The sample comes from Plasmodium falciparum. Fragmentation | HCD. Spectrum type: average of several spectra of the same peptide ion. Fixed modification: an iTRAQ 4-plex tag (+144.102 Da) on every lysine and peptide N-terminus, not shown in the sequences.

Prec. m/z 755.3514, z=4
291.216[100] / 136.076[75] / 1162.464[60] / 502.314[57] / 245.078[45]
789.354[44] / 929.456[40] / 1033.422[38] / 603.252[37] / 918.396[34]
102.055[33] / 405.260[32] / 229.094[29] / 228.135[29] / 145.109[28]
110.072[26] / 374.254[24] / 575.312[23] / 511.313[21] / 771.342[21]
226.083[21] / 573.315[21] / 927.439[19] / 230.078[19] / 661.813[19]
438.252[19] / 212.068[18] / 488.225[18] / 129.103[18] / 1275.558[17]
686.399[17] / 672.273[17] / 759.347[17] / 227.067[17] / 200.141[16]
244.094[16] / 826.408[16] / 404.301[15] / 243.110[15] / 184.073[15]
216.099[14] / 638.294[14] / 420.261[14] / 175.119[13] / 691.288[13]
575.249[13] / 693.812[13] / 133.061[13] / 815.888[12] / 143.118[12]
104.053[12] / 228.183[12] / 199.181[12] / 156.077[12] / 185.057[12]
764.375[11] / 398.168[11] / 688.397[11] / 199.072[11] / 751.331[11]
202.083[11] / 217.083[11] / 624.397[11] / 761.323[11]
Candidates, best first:
1. NNDDSVEDELLLNQNDDDQLHM[+15.9949]K (very high)
Mods: oxidation on M22 | Molecular formula: C117[13C]6H196N34[15N]2O50S | Intensity explained: 46%
Identified fragments: 102.055 = immonium E, 104.053 = immonium M, 110.072 = immonium H, 145.109 = tag ion, 291.216 = y1, 374.254 = y2-64, 438.252 = y2, 488.225 = b3, 511.313 = y3-64, 575.249 = a4, 575.312 = y3, 603.252 = b4, 624.397 = y4-64, 638.294 = y9^2, 672.273 = b5-18, 688.397 = y4, 693.812 = y10-17^2, 759.347 = y11^2, 771.342 = b6-18, 789.354 = b6, 815.888 = y12^2, 918.396 = b7, 1033.422 = b8, 1162.464 = b9, 1275.558 = b10